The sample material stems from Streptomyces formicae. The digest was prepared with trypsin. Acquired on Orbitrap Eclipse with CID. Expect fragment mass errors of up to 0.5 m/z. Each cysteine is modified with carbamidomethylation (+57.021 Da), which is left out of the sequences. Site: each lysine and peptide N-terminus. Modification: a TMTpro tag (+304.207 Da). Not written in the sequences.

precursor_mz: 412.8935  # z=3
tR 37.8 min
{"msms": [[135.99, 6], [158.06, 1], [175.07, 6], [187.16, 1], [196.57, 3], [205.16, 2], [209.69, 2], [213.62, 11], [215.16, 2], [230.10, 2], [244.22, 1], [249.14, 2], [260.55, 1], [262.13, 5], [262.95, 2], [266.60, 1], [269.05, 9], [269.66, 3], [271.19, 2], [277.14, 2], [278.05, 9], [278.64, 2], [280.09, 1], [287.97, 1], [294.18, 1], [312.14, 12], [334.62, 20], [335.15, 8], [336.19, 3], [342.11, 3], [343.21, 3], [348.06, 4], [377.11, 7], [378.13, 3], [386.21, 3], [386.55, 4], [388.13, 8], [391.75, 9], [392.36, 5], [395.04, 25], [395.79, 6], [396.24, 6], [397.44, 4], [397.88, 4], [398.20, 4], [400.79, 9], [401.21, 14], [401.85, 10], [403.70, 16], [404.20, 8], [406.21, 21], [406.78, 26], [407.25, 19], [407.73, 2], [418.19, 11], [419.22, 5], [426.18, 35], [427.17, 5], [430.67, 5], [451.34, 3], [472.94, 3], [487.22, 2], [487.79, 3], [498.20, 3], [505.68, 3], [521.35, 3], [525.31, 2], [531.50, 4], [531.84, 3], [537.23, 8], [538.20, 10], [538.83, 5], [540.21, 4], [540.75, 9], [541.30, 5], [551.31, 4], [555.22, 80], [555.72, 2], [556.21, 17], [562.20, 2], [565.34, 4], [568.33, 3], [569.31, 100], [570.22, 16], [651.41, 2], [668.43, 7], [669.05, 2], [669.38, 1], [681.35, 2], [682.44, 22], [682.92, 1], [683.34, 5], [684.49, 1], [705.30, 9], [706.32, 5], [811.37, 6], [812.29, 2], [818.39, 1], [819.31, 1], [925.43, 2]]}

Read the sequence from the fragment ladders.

For the precursor at m/z 412.8935 in charge state 3+, the neutral mass is 1235.659 Da.

From the C-terminus, the y series, with water plus one proton (19.018) as its origin:
y1 175.07: +156.05 = R
y2 312.14: +137.07 = H
y3 426.18: +114.04 = N
y4 555.22: +129.04 = E
y5 668.43: +113.21 = L/I
Gap between the last y ion and the whole peptide (MH+): 568.24 = a gap that could be T + Y, after taking off the terminal +304.21

Beginning at a proton (1.007), read the b ions from the N-terminus:
b2 569.31: +568.30 = a gap that could be T + Y, after taking off the terminal +304.21
b3 682.44: +113.13 = L/I
b4 811.37: +128.93 = E
b5 925.43: +114.06 = N
Last b ion to whole peptide (MH+, less water): 293.23 = a gap that could be H + R

These steps get as far as <568.30>LENHR, leaving the gaps open. Mass does not tell L from I, so L stands for either.

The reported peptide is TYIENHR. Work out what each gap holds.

The gap of 568.30 is [TMTpro]-TY, calculated 568.318.
Peptide mass: 1235.658 Da (calculated).

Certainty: 99%
Peak annotations: 175.07 (y1+ +R), 312.14 (y2+ +H), 426.18 (y3+ +N), 213.62 (y3++), 555.22 (y4+ +E), 668.43 (y5+ +I), 334.62 (y5++), 569.31 (b2+ +TY), 682.44 (b3+ +I), 811.37 (b4+ +E), 925.43 (b5+ +N), 531.84 (b6++ +H), 538.20 (y4-NH3+), 269.05 (y4-H2O++), 551.31 (b2-H2O+), 541.30 (a2+), 278.05 (y4++ or y6+++), 406.21 (b1+ or b4++), 135.99 (imm(Y)), 427.17 (y3+ isotope), 570.22 (b2+ isotope), 812.29 (b4+ isotope)